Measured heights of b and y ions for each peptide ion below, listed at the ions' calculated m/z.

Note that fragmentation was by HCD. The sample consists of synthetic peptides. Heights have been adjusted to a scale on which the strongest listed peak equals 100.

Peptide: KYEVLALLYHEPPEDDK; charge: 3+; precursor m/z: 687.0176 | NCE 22
1129.480 | 7.0 = y9
1093.629 | 10.0 = b9
965.975 | 91.0 = y16^2
956.970 | 15.0 = b16^2
930.566 | 9.0 = b8
899.457 | 40.0 = b15^2
884.444 | 58.0 = y15^2
841.943 | 9.0 = b14^2
829.357 | 12.0 = y7
819.922 | 14.0 = y14^2
817.482 | 15.0 = b7
770.388 | 15.0 = y13^2
713.846 | 6.0 = y12^2
700.315 | 76.0 = y6
680.369 | 100.0 = b11^2
633.361 | 5.0 = b5
621.786 | 8.0 = y10^2
615.848 | 27.0 = b10^2
603.262 | 3.0 = y5
565.243 | 10.0 = y9^2
520.277 | 5.0 = b4
483.712 | 21.0 = y8^2
377.167 | 9.0 = y3
350.661 | 3.0 = y6^2
292.166 | 10.0 = b2
262.140 | 58.0 = y2
147.113 | 19.0 = y1

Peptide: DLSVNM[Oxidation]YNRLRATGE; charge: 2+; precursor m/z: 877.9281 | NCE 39
1079.559 | 2.0 = y9
916.496 | 2.0 = y8
820.415 | 3.0 = y14^2
646.352 | 22.0 = y6
540.283 | 15.0 = y9^2
533.268 | 17.0 = y5
529.262 | 3.0 = b5
458.752 | 5.0 = y8^2
415.219 | 4.0 = b4
401.730 | 2.0 = y7^2
377.167 | 4.0 = y4
316.150 | 75.0 = b3
306.130 | 7.0 = y3
229.118 | 100.0 = b2
205.082 | 24.0 = y2
148.060 | 13.0 = y1

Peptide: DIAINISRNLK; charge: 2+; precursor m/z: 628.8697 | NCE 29
1110.627 | 12.5 = b10
1028.621 | 25.0 = y9
997.543 | 12.5 = b9
957.584 | 25.0 = y8
844.500 | 75.0 = y7
730.457 | 18.8 = y6
617.373 | 31.2 = y5
571.356 | 31.2 = y10^2
527.282 | 12.5 = b5
514.814 | 87.5 = y9^2
499.275 | 6.2 = b9^2
479.296 | 37.5 = y8^2
422.754 | 12.5 = y7^2
413.239 | 12.5 = b4
300.155 | 100.0 = b3
260.197 | 6.2 = y2
229.118 | 50.0 = b2
147.113 | 25.0 = y1

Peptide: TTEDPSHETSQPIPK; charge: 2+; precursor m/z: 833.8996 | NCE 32
1423.634 | 25.0 = b13
1335.654 | 3.0 = y12
1310.550 | 4.0 = b12
1220.627 | 12.0 = y11
1213.497 | 34.0 = b11
1123.574 | 5.0 = y10
1085.438 | 7.0 = b10
1036.542 | 5.0 = y9
998.406 | 5.0 = b9
899.483 | 7.0 = y8
897.358 | 8.0 = b8
783.376 | 2.0 = y14^2
770.441 | 7.0 = y7
768.316 | 5.0 = b7
668.331 | 5.0 = y12^2
655.778 | 5.0 = b12^2
610.817 | 21.0 = y11^2
607.252 | 5.0 = b11^2
562.291 | 3.0 = y10^2
544.225 | 2.0 = b5
518.775 | 3.0 = y9^2
454.302 | 11.0 = y4
447.172 | 7.0 = b4
244.166 | 100.0 = y2
203.103 | 9.0 = b2
147.113 | 11.0 = y1

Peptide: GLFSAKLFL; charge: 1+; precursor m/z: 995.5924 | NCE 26
864.498 | 61.0 = b8
825.487 | 4.0 = y7
717.429 | 100.0 = b7
678.419 | 5.0 = y6
604.345 | 14.0 = b6
591.386 | 5.0 = y5
520.349 | 15.0 = y4
476.250 | 17.0 = b5
405.213 | 5.0 = b4
318.181 | 4.0 = b3

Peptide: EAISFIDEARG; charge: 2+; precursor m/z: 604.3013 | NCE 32
1078.553 | 1.0 = y10
1007.516 | 17.0 = y9
894.432 | 100.0 = y8
807.400 | 41.0 = y7
660.331 | 52.0 = y6
547.247 | 41.0 = y5
432.220 | 24.0 = y4
401.203 | 2.0 = b4
314.171 | 5.0 = b3
303.178 | 14.0 = y3
232.140 | 2.0 = y2
201.087 | 36.0 = b2

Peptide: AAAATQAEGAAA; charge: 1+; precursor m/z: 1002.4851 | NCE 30
842.400 | 61.0 = b10
771.363 | 71.0 = b9
714.342 | 46.0 = b8
585.299 | 78.0 = b7
514.262 | 100.0 = b6
386.203 | 33.0 = b5
285.156 | 60.0 = b4
214.119 | 50.0 = b3
143.081 | 17.0 = b2

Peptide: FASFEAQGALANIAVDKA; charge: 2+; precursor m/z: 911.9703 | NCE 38
1604.828 | 2.0 = y16
1370.727 | 4.0 = y14
1241.685 | 11.0 = y13
1170.648 | 7.0 = y12
1042.589 | 24.0 = y11
985.568 | 5.0 = y10
914.531 | 11.0 = y9
801.446 | 20.0 = y8
781.352 | 2.0 = b7
730.409 | 19.0 = y7
653.293 | 4.0 = b6
616.366 | 17.0 = y6
582.256 | 7.0 = b5
503.282 | 57.0 = y5
432.245 | 29.0 = y4
333.177 | 55.0 = y3
306.145 | 62.0 = b3
219.113 | 100.0 = b2
218.150 | 46.0 = y2

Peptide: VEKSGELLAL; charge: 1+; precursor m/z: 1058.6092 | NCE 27
959.541 | 2.0 = y9
927.515 | 94.0 = b9
856.477 | 100.0 = b8
830.498 | 19.0 = y8
743.393 | 50.0 = b7
702.403 | 3.0 = y7
630.309 | 26.0 = b6
501.267 | 3.0 = b5
444.245 | 5.0 = b4
357.213 | 4.0 = b3
229.118 | 2.0 = b2

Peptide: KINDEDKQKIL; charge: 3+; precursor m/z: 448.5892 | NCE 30
1102.574 | 3.8 = y9
988.531 | 5.7 = y8
971.479 | 26.4 = b8
843.421 | 18.9 = b7
715.326 | 24.5 = b6
629.434 | 11.3 = y5
608.333 | 47.2 = y10^2
606.833 | 37.7 = b10^2
600.299 | 15.1 = b5
551.791 | 47.2 = y9^2
550.291 | 73.6 = b9^2
501.340 | 13.2 = y4
494.769 | 9.4 = y8^2
486.243 | 39.6 = b8^2
471.256 | 41.5 = b4
437.256 | 28.3 = y7^2
422.214 | 3.8 = b7^2
373.281 | 11.3 = y3
372.734 | 35.9 = y6^2
356.229 | 5.7 = b3
315.221 | 18.9 = y5^2
245.186 | 32.1 = y2
242.186 | 13.2 = b2
132.102 | 100.0 = y1